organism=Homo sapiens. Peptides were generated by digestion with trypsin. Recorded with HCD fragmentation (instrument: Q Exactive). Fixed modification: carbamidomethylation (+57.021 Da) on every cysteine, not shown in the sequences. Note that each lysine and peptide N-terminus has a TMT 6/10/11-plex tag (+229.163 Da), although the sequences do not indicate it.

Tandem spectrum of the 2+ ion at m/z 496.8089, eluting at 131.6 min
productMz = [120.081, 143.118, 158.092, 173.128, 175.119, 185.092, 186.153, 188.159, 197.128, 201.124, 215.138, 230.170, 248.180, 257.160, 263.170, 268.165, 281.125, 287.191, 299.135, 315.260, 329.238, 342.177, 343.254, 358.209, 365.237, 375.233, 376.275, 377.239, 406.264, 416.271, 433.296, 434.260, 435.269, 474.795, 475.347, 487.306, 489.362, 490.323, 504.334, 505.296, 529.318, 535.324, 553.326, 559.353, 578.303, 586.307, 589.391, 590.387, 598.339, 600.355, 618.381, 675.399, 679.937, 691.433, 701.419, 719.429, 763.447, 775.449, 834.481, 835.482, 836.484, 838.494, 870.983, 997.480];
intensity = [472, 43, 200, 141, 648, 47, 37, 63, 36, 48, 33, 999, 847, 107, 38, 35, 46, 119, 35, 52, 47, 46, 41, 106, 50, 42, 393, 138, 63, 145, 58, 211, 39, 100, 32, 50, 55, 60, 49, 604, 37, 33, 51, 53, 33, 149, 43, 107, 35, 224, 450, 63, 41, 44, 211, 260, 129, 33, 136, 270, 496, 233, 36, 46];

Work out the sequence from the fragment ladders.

Neutral precursor mass: 991.603 Da, from m/z 496.8089 at charge 2+.

The y series goes from the C-terminus, and its starting value is water plus a proton (19.018):
y1 175.119: +156.101 = R
y3 375.233: +200.114 = a gap consistent with L/I + S, or T + V
y5 559.353: +184.120 = a gap consistent with A + L/I
Remaining mass between the last y ion and MH+: 433.26 = a gap consistent with F + G, after taking off the terminal +229.16

b ladder from the N-terminus, baseline proton = 1.007:
b1 287.191: +286.184 = G with the terminal +229.16
b2 434.260: +147.069 = F
b3 505.296: +71.036 = A
b4 618.381: +113.085 = L/I
b5 719.429: +101.048 = T
How far from the last b ion to MH+ minus water? 255.17 = a gap consistent with R + V

Between the cleavages of b 719.429 and y 175.119, by the precursor mass: 99.07 = V

The match is GFAITVR (calculated mass 991.602 Da). Telling L from I takes more than these masses.

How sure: 0.98
Peak assignments: 120.08 [immonium F]; 158.09 [y1-NH3]; 175.12 [y1]; 230.17 [whole tag]; 257.16 [y2-NH3]; 287.19 [b1]; 358.21 [y3-NH3]; 375.23 [y3]; 406.26 [a2]; 434.26 [b2]; 505.30 [b3]; 559.35 [y5]; 590.39 [a4]; 618.38 [b4]; 691.43 [a5]; 701.42 [b5-H2O]; 719.43 [b5]